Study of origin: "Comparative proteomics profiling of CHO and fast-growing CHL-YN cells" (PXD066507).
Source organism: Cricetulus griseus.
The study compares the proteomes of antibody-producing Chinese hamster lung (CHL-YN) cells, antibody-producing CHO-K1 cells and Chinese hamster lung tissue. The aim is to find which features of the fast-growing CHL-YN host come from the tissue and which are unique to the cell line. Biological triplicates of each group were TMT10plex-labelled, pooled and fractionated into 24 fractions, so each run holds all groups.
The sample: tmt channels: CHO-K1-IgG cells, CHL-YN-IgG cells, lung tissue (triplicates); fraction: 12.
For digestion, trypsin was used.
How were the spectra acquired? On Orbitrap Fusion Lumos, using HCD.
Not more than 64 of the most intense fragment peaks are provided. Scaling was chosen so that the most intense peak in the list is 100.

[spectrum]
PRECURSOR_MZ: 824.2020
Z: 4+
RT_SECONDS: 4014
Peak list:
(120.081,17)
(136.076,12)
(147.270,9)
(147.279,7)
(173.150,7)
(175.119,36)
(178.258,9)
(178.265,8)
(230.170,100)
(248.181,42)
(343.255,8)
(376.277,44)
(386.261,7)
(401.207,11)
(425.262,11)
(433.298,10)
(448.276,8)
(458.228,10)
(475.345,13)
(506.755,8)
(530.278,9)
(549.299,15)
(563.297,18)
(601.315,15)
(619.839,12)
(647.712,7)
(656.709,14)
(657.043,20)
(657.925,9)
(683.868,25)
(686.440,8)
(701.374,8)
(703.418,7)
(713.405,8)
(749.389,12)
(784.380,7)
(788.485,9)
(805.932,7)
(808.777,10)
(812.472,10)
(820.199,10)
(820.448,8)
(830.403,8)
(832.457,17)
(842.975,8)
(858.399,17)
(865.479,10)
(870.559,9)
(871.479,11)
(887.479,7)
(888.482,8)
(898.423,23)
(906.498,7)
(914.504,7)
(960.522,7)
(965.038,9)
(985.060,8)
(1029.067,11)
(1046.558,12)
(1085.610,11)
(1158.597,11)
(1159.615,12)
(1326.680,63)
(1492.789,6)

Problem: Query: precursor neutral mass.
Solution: It is 3292.779 Da, since (m/z − 1.00728) × 4 gives that value.

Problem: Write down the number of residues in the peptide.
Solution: 25 residues in total.

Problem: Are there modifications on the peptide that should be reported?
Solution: Yes, it has a TMT 6/10/11-plex tag on the N-terminus and a TMT 6/10/11-plex tag on K13.

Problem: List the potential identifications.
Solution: [TMT6plex]-QGDRDNPLIQMLK[TMT6plex]PAGTEAVFELHR
Probability correct: 0.99

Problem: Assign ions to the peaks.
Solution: {"120.081": "imm(F)", "175.119": "y1", "230.170": "whole tag", "401.207": "b5²⁺", "425.262": "y3", "458.228": "b6²⁺", "506.755": "b7²⁺", "530.278": "b3", "563.297": "b8²⁺", "619.839": "b9²⁺", "656.709": "b13³⁺", "657.043": "b13³⁺ 13C", "683.868": "b10²⁺", "701.374": "y5", "749.389": "b11²⁺", "784.380": "b5-NH3", "805.932": "b12²⁺", "871.479": "y7", "898.423": "b6-NH3", "960.522": "y23³⁺", "1158.597": "y10", "1326.680": "y12"}

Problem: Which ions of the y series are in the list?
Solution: y1, y3, y5, y7, y10, y12 and y23.

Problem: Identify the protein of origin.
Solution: Alpha-1B-glycoprotein isoform X2 (LOC100759976, A0A9J7H654), residues 356 to 380; number of other genes with the same peptide: 2.

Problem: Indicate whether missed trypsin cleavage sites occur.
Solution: Missed sites: 1, after R4.

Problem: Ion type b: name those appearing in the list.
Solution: b3, b5, b6, b7, b8, b9, b10, b11, b12 and b13.